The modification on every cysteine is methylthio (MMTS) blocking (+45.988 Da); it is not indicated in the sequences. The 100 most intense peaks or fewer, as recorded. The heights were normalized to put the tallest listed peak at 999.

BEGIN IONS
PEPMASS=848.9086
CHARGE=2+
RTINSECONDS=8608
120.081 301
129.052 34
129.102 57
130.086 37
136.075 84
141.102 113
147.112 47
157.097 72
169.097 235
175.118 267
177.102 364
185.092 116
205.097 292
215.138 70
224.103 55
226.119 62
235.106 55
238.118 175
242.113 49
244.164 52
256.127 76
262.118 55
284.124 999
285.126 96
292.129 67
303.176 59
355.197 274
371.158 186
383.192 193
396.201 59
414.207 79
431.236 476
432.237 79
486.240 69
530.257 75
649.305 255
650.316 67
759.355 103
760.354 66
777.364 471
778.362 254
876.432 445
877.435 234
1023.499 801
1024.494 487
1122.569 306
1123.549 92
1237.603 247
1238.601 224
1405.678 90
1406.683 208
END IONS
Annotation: 175.118 y1, 303.176 y2, 431.236 y3, 649.305 y4, 777.364 y5, 876.432 y6, 1023.499 y7, 1122.569 y8, 1237.603 y9, 1405.678 y11, 205.097 b2, 292.129 b3, 414.207 y3-17, 177.102 a2, 141.102 int. PA-28, 157.097 int. SP-28, 169.097 int. PA, 185.092 int. SP, 235.106 int. FS, 238.118 int. SPA-18, 256.127 int. SPA, 284.124 int. PAD, 371.158 int. SPAD, 383.192 int. PADV, 530.257 int. PADVF, 120.081 Imm-F, 285.126 int. PAD 13C, 432.237 y3 13C, 778.362 y5 13C, 877.435 y6 13C, 1024.494 y7 13C, 1238.601 y9 13C
What it could be:
1. GFSPADVFVQW(diox)QQR, probability 0.90
Modifications: dioxidation on W11
Chemical formula: C77H109N21O23
Calculated mass: 1695.8005 Da
Precursor mass error: +1.3 ppm
Matched intensity: 84%

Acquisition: Species of origin: Homo sapiens. Experimental condition: strain: MV4-11; material: nuclear extract of leukemia cells; treatment: anti-BRD4 pull-down; extract: BRD4 immunopurification, on-bead digest. Protein digestion was performed with trypsin. For these measurements the instrument was Q Exactive and fragmentation was done by HCD.